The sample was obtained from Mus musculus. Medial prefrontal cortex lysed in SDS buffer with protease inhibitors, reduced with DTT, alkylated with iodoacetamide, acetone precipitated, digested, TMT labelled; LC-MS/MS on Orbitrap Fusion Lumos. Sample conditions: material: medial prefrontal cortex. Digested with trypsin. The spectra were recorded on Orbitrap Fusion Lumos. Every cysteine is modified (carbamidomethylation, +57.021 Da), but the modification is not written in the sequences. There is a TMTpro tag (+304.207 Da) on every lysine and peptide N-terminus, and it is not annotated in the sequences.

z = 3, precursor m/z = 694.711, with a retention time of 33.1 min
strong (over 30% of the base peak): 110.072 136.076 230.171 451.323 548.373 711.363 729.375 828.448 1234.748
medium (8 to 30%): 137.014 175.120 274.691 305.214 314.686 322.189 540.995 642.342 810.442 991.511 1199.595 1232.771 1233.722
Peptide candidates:
- SSYSVYVSENNPK - confident, 99%
Monoisotopic mass: 2081.0926 Da | Matched intensity: 67% | From protein: Protocadherin gamma A6 (Pcdhga6, Q91XY2) | Precursor neutral mass: 2081.111 Da | Residues the ladder does not order: S1-Y3, V7-N11
Peak identities: 136.08 -> Imm-Y | 274.69 -> y2^2 | 305.21 -> cleaved tag | 451.32 -> y1 | 548.37 -> y2 | 642.34 -> b3 | 711.36 -> b4-H2O | 729.38 -> b4 | 810.44 -> b5-H2O | 828.45 -> b5 | 991.51 -> b6